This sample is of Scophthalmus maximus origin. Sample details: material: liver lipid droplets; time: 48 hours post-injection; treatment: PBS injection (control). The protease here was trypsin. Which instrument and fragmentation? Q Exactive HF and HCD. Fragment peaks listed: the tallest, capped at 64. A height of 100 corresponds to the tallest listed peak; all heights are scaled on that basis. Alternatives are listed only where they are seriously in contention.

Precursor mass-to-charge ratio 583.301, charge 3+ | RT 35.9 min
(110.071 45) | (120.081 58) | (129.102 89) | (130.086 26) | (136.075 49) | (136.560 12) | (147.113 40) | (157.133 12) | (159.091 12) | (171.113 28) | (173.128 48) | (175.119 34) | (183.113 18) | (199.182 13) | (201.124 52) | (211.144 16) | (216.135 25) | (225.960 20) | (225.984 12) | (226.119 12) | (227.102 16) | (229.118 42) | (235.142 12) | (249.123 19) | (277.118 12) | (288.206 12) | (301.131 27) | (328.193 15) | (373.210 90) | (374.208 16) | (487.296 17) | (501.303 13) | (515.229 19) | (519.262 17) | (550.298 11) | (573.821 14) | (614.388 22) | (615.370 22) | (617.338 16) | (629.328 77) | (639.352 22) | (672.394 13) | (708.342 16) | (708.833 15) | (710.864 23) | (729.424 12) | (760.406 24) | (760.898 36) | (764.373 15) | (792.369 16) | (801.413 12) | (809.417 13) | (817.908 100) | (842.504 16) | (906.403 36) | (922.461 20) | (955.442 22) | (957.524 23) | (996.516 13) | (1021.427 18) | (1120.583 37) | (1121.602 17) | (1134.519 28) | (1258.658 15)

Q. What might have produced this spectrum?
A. IDVYHYDIDIKPEK
Certainty: 0.99

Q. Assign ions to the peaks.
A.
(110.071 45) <imm H> | (120.081 58) <unassigned> | (129.102 89) <y1-H2O> | (130.086 26) <y1-NH3> | (136.075 49) <imm Y> | (136.560 12) <unassigned> | (147.113 40) <y1> | (157.133 12) <unassigned> | (159.091 12) <unassigned> | (171.113 28) <unassigned> | (173.128 48) <unassigned> | (175.119 34) <unassigned> | (183.113 18) <unassigned> | (199.182 13) <unassigned> | (201.124 52) <a2> | (211.144 16) <unassigned> | (216.135 25) <unassigned> | (225.960 20) <unassigned> | (225.984 12) <unassigned> | (226.119 12) <unassigned> | (227.102 16) <internal-PE> | (229.118 42) <b2> | (235.142 12) <unassigned> | (249.123 19) <unassigned> | (277.118 12) <unassigned> | (288.206 12) <unassigned> | (301.131 27) <internal-YH> | (328.193 15) <unassigned> | (373.210 90) <y3> | (374.208 16) <unassigned> | (487.296 17) <unassigned> | (501.303 13) <y4> | (515.229 19) <internal-DVYH> | (519.262 17) <unassigned> | (550.298 11) <unassigned> | (573.821 14) <unassigned> | (614.388 22) <y5> | (615.370 22) <unassigned> | (617.338 16) <unassigned> | (629.328 77) <y10 2+> | (639.352 22) <unassigned> | (672.394 13) <unassigned> | (708.342 16) <unassigned> | (708.833 15) <unassigned> | (710.864 23) <y11 2+> | (729.424 12) <y6> | (760.406 24) <unassigned> | (760.898 36) <unassigned> | (764.373 15) <unassigned> | (792.369 16) <unassigned> | (801.413 12) <unassigned> | (809.417 13) <unassigned> | (817.908 100) <y13 2+> | (842.504 16) <y7> | (906.403 36) <b7> | (922.461 20) <unassigned> | (955.442 22) <unassigned> | (957.524 23) <y8> | (996.516 13) <unassigned> | (1021.427 18) <unassigned> | (1120.583 37) <y9> | (1121.602 17) <unassigned> | (1134.519 28) <b9> | (1258.658 15) <unassigned>

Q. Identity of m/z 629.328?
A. The m/z 629.328 peak is y10 2+, meaning the last 10 residues (HYDIDIKPEK), charge 2+.

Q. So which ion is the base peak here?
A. m/z 817.908, ion y13 2+, the last 13 residues (DVYHYDIDIKPEK), charge 2+.